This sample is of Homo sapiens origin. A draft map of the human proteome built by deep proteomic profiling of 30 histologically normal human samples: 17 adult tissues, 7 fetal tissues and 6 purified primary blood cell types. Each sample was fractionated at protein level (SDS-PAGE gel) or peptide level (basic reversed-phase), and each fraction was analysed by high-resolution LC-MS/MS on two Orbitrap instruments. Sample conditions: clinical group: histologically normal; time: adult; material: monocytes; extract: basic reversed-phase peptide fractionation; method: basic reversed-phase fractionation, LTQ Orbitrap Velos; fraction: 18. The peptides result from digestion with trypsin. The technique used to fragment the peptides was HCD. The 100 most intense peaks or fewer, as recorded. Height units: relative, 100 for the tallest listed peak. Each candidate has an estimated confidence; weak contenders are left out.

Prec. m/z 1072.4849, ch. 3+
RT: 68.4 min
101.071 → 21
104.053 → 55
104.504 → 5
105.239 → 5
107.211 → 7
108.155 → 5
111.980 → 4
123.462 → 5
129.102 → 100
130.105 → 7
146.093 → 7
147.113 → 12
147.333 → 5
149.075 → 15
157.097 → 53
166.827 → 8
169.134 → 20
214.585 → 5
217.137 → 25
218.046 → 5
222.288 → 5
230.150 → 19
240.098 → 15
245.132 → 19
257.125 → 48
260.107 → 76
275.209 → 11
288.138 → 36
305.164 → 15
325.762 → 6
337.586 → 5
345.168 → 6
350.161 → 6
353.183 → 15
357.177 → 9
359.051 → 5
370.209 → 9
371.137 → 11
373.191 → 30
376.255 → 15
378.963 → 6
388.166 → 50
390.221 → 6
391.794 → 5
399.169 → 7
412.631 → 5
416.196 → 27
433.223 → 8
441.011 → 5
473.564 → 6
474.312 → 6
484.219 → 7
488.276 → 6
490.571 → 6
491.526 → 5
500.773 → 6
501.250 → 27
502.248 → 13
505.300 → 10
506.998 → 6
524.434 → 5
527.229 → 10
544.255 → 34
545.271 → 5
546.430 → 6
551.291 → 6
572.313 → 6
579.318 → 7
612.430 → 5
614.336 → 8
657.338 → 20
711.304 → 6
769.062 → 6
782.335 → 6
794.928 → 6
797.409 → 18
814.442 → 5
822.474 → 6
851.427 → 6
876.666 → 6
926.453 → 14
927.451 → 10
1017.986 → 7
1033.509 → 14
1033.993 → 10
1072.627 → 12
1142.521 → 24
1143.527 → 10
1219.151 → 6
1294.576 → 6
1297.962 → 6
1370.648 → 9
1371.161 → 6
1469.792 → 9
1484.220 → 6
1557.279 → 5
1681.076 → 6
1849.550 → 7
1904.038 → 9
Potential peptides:
  [+43.0058]-LMQQLQDLEEC[+57.0215]REELDTDEYEETKK (99%)
Modifications: carbamylation on the N-terminus and carbamidomethylation on C11
Source protein: Protein LZIC (LZIC, Q8WZA0)
Organism: Homo sapiens
Residues whose order the peaks leave open: Q6-E14, L15-D16, T17-D18, Y20-E21
Fragment assignments: {"147.113": "y(1)", "275.209": "y(2)", "376.255": "y(3)", "505.300": "y(4)", "797.409": "y(6)", "926.453": "y(7)", "1142.521": "y(9)", "1370.648": "y(11)", "157.097": "b(1)", "288.138": "b(2)", "416.196": "b(3)", "544.255": "b(4)", "657.338": "b(5)", "488.276": "y(4)-NH3", "399.169": "b(3)-NH3", "527.229": "b(4)-NH3", "129.102": "a(1)", "357.177": "int LQD", "370.209": "int QQL", "388.166": "int MQQ", "501.250": "int MQQL", "101.071": "imm(Q)", "104.053": "imm(M)", "130.105": "a(1)+i", "927.451": "y(7)+i", "1143.527": "y(9)+i"}